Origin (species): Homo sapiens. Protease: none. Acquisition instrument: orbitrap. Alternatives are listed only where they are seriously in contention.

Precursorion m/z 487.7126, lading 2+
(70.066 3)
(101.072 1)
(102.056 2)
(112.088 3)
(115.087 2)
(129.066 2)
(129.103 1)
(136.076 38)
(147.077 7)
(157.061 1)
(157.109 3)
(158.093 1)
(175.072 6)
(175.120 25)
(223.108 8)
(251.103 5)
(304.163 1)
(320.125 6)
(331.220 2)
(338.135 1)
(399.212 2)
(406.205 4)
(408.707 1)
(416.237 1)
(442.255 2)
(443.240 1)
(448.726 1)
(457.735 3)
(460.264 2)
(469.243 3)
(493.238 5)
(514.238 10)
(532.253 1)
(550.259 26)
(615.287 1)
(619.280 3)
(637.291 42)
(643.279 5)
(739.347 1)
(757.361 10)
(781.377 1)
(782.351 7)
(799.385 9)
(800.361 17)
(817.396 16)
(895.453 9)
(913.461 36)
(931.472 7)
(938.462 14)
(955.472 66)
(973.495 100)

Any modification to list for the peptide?
Nope.

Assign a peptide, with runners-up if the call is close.
SSYSGSGSSR
Certainty: high

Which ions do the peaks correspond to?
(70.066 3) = ?
(101.072 1) = ?
(102.056 2) = ?
(112.088 3) = imm. R-NH3
(115.087 2) = ?
(129.066 2) = ?
(129.103 1) = ?
(136.076 38) = imm. Y
(147.077 7) = a2
(157.061 1) = b2-H2O
(157.109 3) = y1-H2O
(158.093 1) = y1-NH3
(175.072 6) = b2
(175.120 25) = y1
(223.108 8) = ?
(251.103 5) = ?
(304.163 1) = ?
(320.125 6) = b3-H2O
(331.220 2) = ?
(338.135 1) = b3
(399.212 2) = ?
(406.205 4) = y4
(408.707 1) = ?
(416.237 1) = ?
(442.255 2) = ?
(443.240 1) = ?
(448.726 1) = ?
(457.735 3) = ?
(460.264 2) = ?
(469.243 3) = ?
(493.238 5) = y5
(514.238 10) = ?
(532.253 1) = y6-H2O
(550.259 26) = y6
(615.287 1) = ?
(619.280 3) = y7-H2O
(637.291 42) = y7
(643.279 5) = ?
(739.347 1) = ?
(757.361 10) = ?
(781.377 1) = ?
(782.351 7) = y8-H2O
(799.385 9) = ?
(800.361 17) = y8
(817.396 16) = ?
(895.453 9) = ?
(913.461 36) = ?
(931.472 7) = ?
(938.462 14) = ?
(955.472 66) = ?
(973.495 100) = ?